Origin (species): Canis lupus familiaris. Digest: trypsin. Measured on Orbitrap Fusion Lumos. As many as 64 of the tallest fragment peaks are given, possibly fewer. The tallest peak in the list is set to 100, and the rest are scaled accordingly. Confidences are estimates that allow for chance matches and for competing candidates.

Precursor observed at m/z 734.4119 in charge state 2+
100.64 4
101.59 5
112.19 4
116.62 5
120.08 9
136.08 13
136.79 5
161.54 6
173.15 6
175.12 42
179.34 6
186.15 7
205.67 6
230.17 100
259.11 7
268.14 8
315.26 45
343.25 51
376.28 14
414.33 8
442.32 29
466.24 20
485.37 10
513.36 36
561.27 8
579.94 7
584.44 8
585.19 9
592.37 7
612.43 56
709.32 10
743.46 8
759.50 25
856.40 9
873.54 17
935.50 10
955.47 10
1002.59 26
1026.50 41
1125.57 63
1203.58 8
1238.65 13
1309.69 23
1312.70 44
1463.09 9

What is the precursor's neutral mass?
1466.809 Da [(m/z − 1.00728) × 2].

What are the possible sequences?
[+229.1629]-LVAVFNEYQR
P(correct): 0.99

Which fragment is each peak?
intact tag at 230.17; y9 at 1125.57; b4 at 612.43; b1 at 343.25; a1 at 315.26; y1 at 175.12; y8 at 1026.50; b3 at 513.36; b2 at 442.32; b7 at 1002.59; b5 at 759.50; y3 at 466.24; b6 at 873.54; imm Y at 136.08; a3 at 485.37; y5 at 709.32; y7 at 955.47; imm F at 120.08; y6 at 856.40; a2 at 414.33; a4 at 584.44